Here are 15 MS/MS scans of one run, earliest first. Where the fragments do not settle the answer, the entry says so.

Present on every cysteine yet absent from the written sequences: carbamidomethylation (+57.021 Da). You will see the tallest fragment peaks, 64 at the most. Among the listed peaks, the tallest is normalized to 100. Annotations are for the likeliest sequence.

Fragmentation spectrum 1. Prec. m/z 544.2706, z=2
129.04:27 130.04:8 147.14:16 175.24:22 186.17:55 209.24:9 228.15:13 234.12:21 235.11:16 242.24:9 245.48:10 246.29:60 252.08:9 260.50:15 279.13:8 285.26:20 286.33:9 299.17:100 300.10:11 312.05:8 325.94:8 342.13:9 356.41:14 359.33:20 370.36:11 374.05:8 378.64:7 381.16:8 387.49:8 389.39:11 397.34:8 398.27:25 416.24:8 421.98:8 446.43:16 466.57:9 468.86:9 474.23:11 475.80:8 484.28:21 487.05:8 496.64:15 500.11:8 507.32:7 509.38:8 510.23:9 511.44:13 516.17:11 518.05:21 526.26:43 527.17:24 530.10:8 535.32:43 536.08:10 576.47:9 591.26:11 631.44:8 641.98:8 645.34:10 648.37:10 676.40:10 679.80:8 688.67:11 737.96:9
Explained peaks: nothing assigned
Interpretation: no confident match

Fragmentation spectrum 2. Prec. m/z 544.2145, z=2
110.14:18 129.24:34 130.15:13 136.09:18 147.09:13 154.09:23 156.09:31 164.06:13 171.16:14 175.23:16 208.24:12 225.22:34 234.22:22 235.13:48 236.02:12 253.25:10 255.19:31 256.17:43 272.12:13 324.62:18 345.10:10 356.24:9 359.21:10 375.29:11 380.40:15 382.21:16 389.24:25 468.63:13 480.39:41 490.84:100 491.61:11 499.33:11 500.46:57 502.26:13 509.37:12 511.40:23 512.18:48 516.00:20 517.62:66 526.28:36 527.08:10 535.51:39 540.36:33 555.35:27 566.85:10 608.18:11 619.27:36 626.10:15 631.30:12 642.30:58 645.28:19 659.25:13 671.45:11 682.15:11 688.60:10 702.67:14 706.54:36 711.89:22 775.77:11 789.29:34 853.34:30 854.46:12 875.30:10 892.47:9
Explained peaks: 147.09 [y1 +K], 706.54 [y6], 853.34 [y7 +M(+15.99)], 235.13 [b2 +YA], 382.21 [b3 +M(+15.99)], 626.10 [b5 +DE], 129.24 [y1-H2O], 608.18 [b5-H2O], 535.51 [precursor-H2O(2+)], 854.46 [y7 13C]
Interpretation: YAM(+15.99)DEADEK, probability 40%; else other, probability 60%

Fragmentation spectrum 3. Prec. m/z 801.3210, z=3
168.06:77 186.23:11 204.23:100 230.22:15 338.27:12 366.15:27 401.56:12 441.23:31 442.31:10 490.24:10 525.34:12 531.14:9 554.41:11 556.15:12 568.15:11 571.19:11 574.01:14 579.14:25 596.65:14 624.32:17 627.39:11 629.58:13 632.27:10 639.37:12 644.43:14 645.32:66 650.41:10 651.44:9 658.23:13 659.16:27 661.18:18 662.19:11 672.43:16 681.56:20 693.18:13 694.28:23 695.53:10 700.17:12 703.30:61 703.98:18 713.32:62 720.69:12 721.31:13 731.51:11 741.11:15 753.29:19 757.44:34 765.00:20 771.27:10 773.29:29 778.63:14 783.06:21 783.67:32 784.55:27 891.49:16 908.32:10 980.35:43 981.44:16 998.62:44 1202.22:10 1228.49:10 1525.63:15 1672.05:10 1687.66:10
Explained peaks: nothing assigned
Interpretation: no reliable match

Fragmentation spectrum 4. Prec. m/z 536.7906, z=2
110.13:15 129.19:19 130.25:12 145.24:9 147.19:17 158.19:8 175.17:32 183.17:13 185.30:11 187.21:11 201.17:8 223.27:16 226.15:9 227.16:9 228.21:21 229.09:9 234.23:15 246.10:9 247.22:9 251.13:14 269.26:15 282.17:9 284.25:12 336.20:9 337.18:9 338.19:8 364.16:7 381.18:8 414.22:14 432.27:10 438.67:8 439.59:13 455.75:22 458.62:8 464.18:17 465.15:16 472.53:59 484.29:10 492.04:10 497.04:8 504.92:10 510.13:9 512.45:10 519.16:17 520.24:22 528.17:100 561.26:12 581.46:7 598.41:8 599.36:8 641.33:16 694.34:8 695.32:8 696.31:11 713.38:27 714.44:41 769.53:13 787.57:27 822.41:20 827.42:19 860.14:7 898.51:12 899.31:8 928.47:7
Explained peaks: 175.17 [y1 +R], 432.27 [y3 +QE], 561.26 [y4 +E], 787.57 [y6 +IL], 472.53 [y7(2+) +R], 512.45 [b4], 641.33 [b5 +E], 769.53 [b6 +Q], 898.51 [b7 +E], 158.19 [y1-NH3], 414.22 [y3-H2O], 269.26 [b2-NH3], 381.18 [b3-H2O], 528.17 [precursor-H2O(2+)], 899.31 [b7 13C]
Interpretation: ERILEQER, probability 80%; else other, probability 20%

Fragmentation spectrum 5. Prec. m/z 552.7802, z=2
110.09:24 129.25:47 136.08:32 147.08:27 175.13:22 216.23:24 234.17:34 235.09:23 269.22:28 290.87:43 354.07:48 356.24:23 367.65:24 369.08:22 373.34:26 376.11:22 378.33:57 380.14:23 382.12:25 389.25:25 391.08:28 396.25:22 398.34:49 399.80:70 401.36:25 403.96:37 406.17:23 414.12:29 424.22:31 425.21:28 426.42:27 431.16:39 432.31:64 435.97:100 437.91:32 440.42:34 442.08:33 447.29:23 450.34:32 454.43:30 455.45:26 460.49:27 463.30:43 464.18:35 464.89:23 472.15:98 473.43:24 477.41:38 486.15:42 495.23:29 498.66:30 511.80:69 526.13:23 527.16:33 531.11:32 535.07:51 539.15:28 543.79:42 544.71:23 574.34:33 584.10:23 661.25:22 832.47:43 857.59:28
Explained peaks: 147.08 [y1 +K], 373.34 [y3 +LI], 531.11 [y5 +GT], 832.47 [y8 +GED], 574.34 [b6], 356.24 [y3-NH3], 543.79 [precursor-H2O(2+)]
Interpretation: GSQGEDGTLIK, probability 30%; else other, probability 70%

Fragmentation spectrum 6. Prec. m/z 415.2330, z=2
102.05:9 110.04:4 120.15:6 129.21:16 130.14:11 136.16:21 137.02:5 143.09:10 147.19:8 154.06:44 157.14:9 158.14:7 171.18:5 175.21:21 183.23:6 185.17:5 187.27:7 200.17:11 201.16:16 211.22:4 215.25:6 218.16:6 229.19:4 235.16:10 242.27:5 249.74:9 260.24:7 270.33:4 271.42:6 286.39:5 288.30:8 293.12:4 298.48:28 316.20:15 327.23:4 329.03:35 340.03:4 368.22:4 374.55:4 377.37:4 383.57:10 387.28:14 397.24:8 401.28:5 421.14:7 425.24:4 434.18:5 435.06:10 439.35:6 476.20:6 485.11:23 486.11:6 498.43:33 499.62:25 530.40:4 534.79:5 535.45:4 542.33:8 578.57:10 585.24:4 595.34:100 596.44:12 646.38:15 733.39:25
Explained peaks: nothing assigned
Interpretation: unknown

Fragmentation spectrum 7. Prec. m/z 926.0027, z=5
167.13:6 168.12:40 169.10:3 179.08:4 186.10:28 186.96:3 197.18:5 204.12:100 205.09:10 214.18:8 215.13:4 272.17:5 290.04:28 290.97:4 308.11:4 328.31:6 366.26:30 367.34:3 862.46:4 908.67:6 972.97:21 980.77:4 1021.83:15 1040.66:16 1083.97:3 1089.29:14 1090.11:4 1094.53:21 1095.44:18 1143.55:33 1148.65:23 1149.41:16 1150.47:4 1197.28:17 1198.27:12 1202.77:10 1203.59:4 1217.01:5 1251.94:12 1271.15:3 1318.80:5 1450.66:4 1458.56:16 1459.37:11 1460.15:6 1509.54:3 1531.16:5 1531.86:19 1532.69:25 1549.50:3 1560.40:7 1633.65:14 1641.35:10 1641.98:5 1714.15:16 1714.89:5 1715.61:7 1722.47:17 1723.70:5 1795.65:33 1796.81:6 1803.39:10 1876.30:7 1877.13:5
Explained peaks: nothing assigned
Interpretation: none found

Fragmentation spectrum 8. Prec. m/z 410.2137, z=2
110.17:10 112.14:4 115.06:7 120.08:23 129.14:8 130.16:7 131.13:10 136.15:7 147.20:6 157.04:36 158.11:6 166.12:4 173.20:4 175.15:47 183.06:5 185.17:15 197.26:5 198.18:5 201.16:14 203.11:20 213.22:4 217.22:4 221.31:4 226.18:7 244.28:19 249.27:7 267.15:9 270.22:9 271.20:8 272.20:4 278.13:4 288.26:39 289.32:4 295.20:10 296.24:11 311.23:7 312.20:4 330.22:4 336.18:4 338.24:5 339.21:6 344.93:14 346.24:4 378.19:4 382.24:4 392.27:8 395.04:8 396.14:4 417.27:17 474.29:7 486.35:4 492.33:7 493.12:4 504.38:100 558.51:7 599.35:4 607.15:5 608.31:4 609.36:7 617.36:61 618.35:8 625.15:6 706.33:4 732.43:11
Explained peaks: 288.26 [y2 +LR], 417.27 [y3 +E], 504.38 [y4 +S], 617.36 [y5 +L], 732.43 [y6 +D], 203.11 [b2 +SD], 157.04 [y1-H2O], 270.22 [y2-H2O], 486.35 [y4-H2O], 599.35 [y5-H2O], 185.17 [b2-H2O], 175.15 [y1 or a2], 618.35 [y5 13C]
Interpretation: SDLSELR, probability 95%
Modifications: none
Bonds covered: 5 of 6
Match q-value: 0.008

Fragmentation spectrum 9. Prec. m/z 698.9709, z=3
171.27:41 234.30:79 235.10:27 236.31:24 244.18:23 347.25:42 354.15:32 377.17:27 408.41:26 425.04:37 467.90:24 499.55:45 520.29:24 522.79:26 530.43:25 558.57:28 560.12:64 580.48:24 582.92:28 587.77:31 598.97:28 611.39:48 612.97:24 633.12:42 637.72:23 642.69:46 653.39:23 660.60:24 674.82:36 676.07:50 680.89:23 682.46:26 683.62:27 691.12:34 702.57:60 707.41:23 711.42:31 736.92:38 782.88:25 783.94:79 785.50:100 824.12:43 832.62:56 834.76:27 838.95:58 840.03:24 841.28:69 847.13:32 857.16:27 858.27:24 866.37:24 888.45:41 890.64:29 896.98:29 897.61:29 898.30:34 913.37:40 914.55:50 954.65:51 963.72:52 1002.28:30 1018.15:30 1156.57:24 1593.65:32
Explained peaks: nothing assigned
Interpretation: no peptide assigned

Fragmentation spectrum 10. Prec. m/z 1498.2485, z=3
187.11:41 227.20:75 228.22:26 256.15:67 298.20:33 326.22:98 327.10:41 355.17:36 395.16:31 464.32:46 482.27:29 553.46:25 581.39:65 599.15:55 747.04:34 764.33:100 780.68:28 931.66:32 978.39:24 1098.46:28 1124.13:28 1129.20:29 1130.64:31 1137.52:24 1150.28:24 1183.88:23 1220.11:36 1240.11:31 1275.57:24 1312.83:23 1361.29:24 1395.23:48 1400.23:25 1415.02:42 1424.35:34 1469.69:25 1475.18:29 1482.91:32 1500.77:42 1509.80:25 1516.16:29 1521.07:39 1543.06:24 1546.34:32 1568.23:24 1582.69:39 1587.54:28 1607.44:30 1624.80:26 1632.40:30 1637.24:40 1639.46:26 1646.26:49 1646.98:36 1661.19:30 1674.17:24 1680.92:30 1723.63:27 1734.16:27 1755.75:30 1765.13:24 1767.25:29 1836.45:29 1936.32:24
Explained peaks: nothing assigned
Interpretation: none found

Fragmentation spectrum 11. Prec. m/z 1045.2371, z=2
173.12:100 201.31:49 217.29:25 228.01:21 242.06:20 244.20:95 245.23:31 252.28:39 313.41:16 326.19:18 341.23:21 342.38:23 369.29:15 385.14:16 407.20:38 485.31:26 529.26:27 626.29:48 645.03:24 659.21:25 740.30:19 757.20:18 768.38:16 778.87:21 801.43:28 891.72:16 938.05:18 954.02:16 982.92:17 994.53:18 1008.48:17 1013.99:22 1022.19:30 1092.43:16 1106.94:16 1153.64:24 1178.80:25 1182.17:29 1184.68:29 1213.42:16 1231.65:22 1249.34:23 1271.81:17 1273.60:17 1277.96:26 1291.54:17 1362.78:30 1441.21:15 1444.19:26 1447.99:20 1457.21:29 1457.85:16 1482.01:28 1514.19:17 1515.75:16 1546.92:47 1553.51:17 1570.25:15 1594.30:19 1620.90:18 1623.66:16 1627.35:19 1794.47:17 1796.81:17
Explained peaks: nothing assigned
Interpretation: no peptide assigned

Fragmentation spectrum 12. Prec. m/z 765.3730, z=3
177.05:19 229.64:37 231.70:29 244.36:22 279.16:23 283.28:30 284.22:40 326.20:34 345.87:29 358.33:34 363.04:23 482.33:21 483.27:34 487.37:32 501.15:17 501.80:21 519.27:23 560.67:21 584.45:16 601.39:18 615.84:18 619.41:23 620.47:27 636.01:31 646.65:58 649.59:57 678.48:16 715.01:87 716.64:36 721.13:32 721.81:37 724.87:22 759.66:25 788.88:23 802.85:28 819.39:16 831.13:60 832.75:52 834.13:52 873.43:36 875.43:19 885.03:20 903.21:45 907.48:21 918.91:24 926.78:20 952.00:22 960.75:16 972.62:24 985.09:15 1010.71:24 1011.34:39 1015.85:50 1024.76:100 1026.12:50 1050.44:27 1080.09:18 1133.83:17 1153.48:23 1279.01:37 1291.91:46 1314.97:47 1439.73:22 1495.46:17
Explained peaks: nothing assigned
Interpretation: no reliable match

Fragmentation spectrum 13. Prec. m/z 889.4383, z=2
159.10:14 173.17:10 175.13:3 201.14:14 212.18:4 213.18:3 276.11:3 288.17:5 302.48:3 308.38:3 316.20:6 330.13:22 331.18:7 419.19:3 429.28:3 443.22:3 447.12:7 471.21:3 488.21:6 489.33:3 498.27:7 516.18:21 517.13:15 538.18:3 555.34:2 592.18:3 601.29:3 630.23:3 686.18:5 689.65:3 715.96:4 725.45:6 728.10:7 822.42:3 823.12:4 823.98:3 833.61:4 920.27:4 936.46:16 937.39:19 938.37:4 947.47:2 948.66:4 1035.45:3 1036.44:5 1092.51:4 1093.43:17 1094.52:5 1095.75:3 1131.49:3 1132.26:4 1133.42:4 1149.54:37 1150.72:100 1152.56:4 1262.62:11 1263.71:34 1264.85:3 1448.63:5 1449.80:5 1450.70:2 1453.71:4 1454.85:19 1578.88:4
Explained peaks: nothing assigned
Interpretation: unassigned

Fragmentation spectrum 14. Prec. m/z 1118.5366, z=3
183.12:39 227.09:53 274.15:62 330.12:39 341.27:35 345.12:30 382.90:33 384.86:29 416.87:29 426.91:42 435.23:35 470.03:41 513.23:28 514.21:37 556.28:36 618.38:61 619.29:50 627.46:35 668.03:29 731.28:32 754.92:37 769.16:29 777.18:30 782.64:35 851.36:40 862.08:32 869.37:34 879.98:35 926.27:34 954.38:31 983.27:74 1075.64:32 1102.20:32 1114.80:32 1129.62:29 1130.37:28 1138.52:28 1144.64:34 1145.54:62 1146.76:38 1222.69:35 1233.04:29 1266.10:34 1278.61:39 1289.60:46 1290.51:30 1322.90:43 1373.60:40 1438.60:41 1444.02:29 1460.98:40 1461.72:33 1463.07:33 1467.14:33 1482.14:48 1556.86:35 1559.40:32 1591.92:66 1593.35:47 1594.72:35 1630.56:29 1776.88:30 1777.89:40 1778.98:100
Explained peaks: nothing assigned
Interpretation: no reliable match

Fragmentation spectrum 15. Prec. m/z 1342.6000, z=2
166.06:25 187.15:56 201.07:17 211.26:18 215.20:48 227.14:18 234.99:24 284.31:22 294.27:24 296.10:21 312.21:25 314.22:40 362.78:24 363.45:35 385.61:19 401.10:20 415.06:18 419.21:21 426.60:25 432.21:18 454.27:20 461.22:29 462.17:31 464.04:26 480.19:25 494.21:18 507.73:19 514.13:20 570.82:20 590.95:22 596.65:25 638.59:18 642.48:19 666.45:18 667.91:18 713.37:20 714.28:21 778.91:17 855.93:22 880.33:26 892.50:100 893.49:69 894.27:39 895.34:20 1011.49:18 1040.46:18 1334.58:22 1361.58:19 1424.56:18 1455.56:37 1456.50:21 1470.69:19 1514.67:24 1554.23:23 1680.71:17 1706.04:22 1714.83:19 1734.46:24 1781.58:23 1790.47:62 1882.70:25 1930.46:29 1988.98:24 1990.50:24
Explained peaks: nothing assigned
Interpretation: no reliable match

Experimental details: Organisms in this study: Homo sapiens and Human coronavirus OC43. The study maps the subcellular location of human proteins by immuno-capture of organelles and subcellular structures from HEK293 cells carrying CRISPR-introduced endogenous tags, followed by mass spectrometry. It also profiles how protein localization changes after infection with coronavirus OC43. A centrifugation-based nuclear/organelle/cytosol fractionation complements the immunoprecipitations. Sample conditions: strain: HEK293; material: cells. The protein sample was treated with trypsin for digestion. Measured on Orbitrap Fusion Lumos (HCD). The fragment scans are low resolution (about ±0.5 m/z).